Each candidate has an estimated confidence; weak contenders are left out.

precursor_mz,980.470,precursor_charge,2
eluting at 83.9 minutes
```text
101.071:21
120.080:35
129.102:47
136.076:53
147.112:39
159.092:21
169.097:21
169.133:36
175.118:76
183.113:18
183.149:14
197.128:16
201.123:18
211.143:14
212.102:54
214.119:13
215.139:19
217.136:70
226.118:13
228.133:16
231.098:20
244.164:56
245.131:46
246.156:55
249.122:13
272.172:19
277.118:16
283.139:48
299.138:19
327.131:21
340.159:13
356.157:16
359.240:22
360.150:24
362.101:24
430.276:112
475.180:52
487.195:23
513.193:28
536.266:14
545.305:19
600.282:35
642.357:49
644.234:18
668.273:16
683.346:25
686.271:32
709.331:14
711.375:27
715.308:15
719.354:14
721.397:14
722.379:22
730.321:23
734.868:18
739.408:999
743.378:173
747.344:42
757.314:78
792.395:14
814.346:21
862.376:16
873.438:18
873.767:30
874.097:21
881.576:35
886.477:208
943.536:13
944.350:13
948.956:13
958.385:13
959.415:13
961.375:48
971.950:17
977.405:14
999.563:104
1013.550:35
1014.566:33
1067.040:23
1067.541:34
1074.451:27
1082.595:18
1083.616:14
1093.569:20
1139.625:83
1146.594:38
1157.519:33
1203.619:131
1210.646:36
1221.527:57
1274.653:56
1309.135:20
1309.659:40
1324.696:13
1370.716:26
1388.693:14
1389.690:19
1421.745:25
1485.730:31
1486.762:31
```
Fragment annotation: immonium F 120.080, y1 175.118, PN internal 212.102, a2 217.136, b2 245.131, y2 246.156, PNA internal 283.139, DPN internal 327.131, PNAG internal 340.159, y3 359.240, MDD internal 362.101, y4 430.276, b4 475.180, PNAGM[+15.9949] internal 487.195, y5 545.305, PNAGM[+15.9949]L internal 600.282, y6 642.357, b6-H2O 668.273, b6 686.271, y14-CH4SO 2+ 711.375, y7-H2O 721.397, y7-NH3 722.379, y14-NH3 2+ 734.868, y7 739.408, y14 2+ 743.378, b7 757.314, b8 814.346, y8 886.477, b9-NH3 944.350, b9 961.375, parent-NH3 2+ 971.950, y9 999.563, b10 1074.451, y10-CH4SO 1082.595, y11-CH4SO 1139.625, y10 1146.594, y11 1203.619, b11 1221.527, y12 1274.653, y13-CH4SO 1324.696, y13 1388.693, y13 M+1 1389.690, y14-CH4SO 1421.745, y14 1485.730
Proposed peptide: LMDDPNAGM[+15.9949]LFPPDAIAR
Reliability: high, 99%
Elemental formula: C85H134N22O27S2
Monoisotopic mass: 1958.9230 Da
Backbone bonds with an ion: 15 of 17
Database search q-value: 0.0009
Species: Marchantia polymorpha
Peptide ends: one end was not made by the enzyme
Stretches of unproven order: L1-M2

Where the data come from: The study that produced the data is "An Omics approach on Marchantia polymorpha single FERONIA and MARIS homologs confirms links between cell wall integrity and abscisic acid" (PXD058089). The sample was obtained from Marchantia polymorpha. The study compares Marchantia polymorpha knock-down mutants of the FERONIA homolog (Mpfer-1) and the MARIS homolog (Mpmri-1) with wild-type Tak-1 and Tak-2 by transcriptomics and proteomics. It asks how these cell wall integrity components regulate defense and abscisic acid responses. Recorded for this sample: run type: fraction series; material: thallus with rhizoids; pooled conditions: Tak-1, Tak-2, Mpfer-1, Mpmri-1; extract: strong cation exchange fractionation; fraction: SCX fraction 5. Digestion was done with trypsin. The instrument in this experiment was Q Exactive Plus; ions were fragmented by HCD.